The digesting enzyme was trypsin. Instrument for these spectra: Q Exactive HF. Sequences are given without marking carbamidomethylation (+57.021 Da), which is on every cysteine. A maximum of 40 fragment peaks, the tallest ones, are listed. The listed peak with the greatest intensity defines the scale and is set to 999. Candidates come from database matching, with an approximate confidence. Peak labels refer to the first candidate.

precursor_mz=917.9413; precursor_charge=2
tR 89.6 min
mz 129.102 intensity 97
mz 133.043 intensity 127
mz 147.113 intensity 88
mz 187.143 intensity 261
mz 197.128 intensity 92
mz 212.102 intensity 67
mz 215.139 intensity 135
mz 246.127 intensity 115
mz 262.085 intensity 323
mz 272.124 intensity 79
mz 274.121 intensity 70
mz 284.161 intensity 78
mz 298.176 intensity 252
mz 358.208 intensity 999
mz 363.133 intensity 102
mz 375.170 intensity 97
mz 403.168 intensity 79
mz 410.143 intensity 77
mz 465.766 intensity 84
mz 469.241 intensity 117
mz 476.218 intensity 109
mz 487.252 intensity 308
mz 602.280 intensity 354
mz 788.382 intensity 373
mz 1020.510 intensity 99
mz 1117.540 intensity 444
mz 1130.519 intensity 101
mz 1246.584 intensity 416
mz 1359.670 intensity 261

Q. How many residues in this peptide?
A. 16 residues in total.

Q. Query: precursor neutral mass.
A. Taking the proton mass 1.00728 off the m/z and then multiplying by 2 gives 1833.868 Da.

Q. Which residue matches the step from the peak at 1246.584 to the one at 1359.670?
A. Observed difference: 113.086. Matching residue: leucine or isoleucine (L/I). Residue mass: 113.084.

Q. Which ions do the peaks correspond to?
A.
m/z 147.113: y1+ +K
m/z 358.208: y3+ +PN
m/z 487.252: y4+ +E
m/z 602.280: y5+ +D
m/z 788.382: y7+ +SV
m/z 1117.540: y10+ +SIE
m/z 1246.584: y11+ +E
m/z 1359.670: y12+ +L
m/z 215.139: b2+ +IT
m/z 476.218: b4+ +TC
m/z 129.102: y1-H2O+
m/z 469.241: y4-H2O+
m/z 197.128: b2-H2O+
m/z 298.176: b3-H2O+
m/z 187.143: a2+
m/z 212.102: internal PN
m/z 246.127: internal CL-CO
m/z 262.085: internal TC
m/z 274.121: internal CL
m/z 363.133: internal TTC
m/z 375.170: internal TCL
m/z 403.168: internal CLE
m/z 133.043: C(cam) immonium

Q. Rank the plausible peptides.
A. ITTCLESIESVDEPNK [high]

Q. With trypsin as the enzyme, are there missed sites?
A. No.

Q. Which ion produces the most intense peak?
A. Assignment for m/z 358.208: y3+, i.e. the last 3 residues (PNK), charge 1+.

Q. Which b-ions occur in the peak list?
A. b2 and b4.